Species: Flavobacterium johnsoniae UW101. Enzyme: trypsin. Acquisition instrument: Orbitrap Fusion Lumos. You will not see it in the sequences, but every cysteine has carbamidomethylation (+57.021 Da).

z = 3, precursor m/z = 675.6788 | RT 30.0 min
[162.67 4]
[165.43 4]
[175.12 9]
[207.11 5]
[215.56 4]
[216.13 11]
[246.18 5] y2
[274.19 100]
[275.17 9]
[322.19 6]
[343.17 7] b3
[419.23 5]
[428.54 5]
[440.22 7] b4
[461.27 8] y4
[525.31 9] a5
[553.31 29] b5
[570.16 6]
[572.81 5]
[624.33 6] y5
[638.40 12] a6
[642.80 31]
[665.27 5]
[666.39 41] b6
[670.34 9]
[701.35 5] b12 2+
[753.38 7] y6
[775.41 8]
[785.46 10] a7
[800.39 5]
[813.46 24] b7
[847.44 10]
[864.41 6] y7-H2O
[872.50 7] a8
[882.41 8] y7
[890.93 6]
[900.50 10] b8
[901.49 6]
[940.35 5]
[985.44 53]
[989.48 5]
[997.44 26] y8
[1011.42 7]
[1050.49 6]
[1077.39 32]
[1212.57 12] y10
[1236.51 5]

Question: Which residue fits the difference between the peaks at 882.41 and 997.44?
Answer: Here the gap is 115.03, a match for aspartate (D) with its residue mass of 115.03.

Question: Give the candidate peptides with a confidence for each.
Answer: RGEPIIFSKDEEYTNVK (0.99)

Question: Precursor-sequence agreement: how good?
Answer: We calculate m/z 675.6811, so the error is -3.4 ppm.

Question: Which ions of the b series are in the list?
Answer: b3, b4, b5, b6, b7, b8 and b12.

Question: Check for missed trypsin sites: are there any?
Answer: 2; cleavage was missed after R1 and K9.

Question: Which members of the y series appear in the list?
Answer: y2, y4, y5, y6, y7, y8 and y10.